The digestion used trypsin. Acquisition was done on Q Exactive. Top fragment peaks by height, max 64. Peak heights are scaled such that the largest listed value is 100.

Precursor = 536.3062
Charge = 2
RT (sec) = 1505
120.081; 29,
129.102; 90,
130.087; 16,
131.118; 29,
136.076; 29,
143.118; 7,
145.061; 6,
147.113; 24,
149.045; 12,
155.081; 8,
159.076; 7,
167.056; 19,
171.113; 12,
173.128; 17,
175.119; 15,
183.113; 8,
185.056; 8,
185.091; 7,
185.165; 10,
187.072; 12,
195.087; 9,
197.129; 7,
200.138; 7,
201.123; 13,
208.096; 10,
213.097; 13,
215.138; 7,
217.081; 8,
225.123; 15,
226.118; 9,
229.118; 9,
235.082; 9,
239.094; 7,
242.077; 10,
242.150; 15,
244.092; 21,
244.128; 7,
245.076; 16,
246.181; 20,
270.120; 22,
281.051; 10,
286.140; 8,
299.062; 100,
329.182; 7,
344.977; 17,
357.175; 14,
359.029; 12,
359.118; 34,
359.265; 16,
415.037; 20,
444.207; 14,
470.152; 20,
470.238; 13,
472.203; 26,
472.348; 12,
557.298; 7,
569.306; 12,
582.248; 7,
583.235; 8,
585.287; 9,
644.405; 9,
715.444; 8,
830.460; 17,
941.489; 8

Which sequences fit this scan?
IQDAGDIIVK
Confidence in the match: 99%

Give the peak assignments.
* 129.102 = y1-H2O
* 130.087 = y1-NH3
* 147.113 = y1
* 225.123 = b2-NH3
* 242.150 = b2
* 246.181 = y2
* 329.182 = a3
* 357.175 = b3
* 359.265 = y3
* 472.348 = y4
* 582.248 = b6-H2O
* 583.235 = b6-NH3
* 644.405 = y6
* 715.444 = y7
* 830.460 = y8
* 941.489 = y9-NH3

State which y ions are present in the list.
y1, y2, y3, y4, y6, y7 and y8.

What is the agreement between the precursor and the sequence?
Using the theoretical m/z of 536.3059, one obtains an error of +0.6 ppm.

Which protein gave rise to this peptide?
K Homology domain-containing protein (AA0117_g7208, A0A4Q4NCQ5, Alternaria alternata), residues 22 to 31 (shared; other genes: 1).

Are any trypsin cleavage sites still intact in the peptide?
None.